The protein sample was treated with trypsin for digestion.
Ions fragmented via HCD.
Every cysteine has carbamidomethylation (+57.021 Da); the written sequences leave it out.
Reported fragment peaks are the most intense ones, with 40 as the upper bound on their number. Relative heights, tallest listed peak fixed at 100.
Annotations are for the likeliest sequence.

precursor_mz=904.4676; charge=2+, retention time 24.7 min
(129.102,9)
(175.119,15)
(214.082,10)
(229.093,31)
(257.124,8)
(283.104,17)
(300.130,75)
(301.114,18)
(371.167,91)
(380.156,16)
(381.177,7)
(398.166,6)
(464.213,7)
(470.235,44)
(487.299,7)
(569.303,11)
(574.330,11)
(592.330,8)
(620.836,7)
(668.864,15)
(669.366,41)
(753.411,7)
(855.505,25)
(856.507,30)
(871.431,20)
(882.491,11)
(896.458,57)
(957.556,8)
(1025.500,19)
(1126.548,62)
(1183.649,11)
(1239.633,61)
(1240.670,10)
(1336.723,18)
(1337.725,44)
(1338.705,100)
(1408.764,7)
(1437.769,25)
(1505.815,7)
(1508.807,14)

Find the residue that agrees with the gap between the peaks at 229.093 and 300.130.
The residue matching the gap of 71.037 is alanine (A), residue mass 71.037.

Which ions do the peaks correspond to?
175.119 (y1 +R), 896.458 (y7), 1025.500 (y8 +E), 1126.548 (y9 +T), 1239.633 (y10 +I), 1338.705 (y11 +V), 1437.769 (y12 +V), 1508.807 (y13 +A), 229.093 (b3 +(+43.01)-AGG), 300.130 (b4 +A), 371.167 (b5 +A), 470.235 (b6 +V), 569.303 (b7 +V), 257.124 (int(GGAA))

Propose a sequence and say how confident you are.
1) (+43.01)-AGGAAVVITEPEHTKER, 0.99

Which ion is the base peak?
At m/z 1338.705 the ion is y11, which denotes the last 11 residues (VITEPEHTKER), charge 1+.

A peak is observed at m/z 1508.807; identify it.
m/z 1508.807 = y13; the last 13 residues (AVVITEPEHTKER), charge 1+.

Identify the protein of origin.
Protein RCC2 (RCC2, Q9P258), residues 78 to 94.

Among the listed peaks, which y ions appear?
y1, y7, y8, y9, y10, y11, y12 and y13.